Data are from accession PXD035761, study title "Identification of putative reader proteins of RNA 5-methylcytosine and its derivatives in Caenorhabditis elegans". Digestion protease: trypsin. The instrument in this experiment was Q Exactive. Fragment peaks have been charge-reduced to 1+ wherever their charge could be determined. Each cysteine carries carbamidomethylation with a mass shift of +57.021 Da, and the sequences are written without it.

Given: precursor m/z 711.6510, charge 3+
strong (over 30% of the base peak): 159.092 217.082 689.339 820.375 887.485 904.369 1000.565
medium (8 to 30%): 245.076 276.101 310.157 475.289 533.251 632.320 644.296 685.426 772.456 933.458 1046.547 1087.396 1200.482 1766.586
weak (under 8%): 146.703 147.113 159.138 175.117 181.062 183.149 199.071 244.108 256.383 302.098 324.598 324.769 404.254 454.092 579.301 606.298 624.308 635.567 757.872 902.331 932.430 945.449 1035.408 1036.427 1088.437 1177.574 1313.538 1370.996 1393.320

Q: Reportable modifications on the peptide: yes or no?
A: No, there is none to report.

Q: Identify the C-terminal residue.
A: Residue: cysteine (C).

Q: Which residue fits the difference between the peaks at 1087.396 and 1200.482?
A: Gap 113.086: leucine or isoleucine (L/I), residue mass 113.084.

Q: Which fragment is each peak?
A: 276.101 is y2 +PC, 533.251 is y4 +TR, 632.320 is y5 +V, 689.339 is y6 +G, 820.375 is y7 +M, 933.458 is y8 +I, 1046.547 is y9 +L, 1177.574 is y10 +M, 757.872 is y13(2+) +AEH, 245.076 is b2 +DE, 302.098 is b3 +G, 1087.396 is b9, 1200.482 is b10 +L, 217.082 is a2, 244.108 is internal GW, 159.092 is imm. W

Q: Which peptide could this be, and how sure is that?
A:
1. DEGWMAEHMLIMGVTRPC (confident, 99%)

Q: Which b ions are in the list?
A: b2, b3, b9 and b10.